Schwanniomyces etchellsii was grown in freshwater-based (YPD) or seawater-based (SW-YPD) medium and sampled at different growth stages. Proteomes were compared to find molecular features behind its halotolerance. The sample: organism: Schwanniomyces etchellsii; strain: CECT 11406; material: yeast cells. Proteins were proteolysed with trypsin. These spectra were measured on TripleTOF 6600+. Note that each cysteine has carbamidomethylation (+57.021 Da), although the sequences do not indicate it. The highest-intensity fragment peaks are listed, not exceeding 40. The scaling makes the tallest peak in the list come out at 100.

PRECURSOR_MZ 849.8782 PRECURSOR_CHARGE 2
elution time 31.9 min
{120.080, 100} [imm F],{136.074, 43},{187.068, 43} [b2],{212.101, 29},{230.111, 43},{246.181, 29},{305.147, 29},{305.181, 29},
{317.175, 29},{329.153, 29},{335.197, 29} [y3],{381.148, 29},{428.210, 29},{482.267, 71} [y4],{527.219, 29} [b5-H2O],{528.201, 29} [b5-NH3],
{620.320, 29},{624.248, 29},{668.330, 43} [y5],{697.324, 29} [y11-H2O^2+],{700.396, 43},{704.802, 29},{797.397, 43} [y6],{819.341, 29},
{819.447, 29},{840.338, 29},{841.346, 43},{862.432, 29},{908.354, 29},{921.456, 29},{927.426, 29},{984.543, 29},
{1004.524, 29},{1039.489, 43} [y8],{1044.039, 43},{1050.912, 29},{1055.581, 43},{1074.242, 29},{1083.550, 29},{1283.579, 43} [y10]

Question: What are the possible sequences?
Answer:
  DATQEDLEEWFSTK	very strong, 99%